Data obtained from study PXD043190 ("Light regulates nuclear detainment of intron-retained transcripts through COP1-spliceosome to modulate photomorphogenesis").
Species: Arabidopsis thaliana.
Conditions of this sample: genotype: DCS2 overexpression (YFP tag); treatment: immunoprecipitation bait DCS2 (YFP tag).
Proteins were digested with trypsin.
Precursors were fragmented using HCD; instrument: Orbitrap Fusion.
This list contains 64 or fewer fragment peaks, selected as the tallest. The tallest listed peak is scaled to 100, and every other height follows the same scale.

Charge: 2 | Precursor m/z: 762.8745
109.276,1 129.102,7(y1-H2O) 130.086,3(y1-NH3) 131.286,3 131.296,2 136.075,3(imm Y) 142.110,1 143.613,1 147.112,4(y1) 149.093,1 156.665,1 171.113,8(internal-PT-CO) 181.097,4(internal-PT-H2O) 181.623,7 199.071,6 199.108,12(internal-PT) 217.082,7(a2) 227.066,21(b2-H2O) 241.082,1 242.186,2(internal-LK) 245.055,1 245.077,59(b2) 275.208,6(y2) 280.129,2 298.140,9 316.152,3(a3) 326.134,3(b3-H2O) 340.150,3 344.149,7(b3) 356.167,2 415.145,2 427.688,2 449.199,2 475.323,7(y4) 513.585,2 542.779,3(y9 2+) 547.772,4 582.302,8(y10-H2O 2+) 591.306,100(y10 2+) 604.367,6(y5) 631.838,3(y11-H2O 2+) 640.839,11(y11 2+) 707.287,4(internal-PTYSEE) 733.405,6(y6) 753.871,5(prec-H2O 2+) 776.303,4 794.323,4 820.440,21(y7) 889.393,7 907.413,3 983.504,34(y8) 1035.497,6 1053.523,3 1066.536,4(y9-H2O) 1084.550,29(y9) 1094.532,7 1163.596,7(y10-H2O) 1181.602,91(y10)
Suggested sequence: EDVPTYSEESLKK (99%)
Precursor mass error: -0.7 ppm
Matched intensity: 85%
Cleavages seen: 10 of 12
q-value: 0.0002
Peptide ends: one end was not made by the enzyme
Residues whose order the peaks leave open: E1-D2, S10-L11